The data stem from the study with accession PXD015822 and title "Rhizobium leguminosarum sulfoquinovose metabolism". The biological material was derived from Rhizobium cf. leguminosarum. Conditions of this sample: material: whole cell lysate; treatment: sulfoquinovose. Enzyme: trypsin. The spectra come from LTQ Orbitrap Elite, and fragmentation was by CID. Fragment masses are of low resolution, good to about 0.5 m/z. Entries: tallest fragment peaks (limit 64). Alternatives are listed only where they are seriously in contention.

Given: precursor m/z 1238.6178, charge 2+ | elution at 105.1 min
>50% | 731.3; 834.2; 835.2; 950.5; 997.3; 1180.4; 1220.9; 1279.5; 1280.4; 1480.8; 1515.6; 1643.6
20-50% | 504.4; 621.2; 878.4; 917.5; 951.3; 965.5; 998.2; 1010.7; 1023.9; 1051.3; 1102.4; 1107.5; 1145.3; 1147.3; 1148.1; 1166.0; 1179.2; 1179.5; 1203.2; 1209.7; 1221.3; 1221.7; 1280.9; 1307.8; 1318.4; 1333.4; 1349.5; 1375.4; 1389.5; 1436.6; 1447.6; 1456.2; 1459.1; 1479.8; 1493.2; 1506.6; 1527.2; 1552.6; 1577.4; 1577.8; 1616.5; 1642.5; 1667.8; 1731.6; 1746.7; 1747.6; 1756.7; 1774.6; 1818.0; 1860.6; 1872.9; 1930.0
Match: [Gln->pyro-Glu]-QAAGAGGPQLYSIDLTGYNEQLVK
Conf.: highly likely
PTMs: cyclisation to pyroglutamate on the N-terminus
Chemical formula: C110H170N28O37
Calculated mass: 2475.2282 Da
Precursor error: -2.9 ppm
Intensity explained: 30%
Order not fixed by the main ion series: Q1-Q9, S12-I13, D14-L15, G17-Y18, E20-K24
Explained peaks:
834.2,b10
835.2,b10 isotope
878.4,y15 2+
950.5,y8
951.3,y8 isotope
997.3,b11
998.2,b11 isotope
1051.3,y9
1279.5,y11
1280.4,y11 isotope
1479.8,y13
1642.5,y14
1746.7,b18
1747.6,b18 isotope
1860.6,b19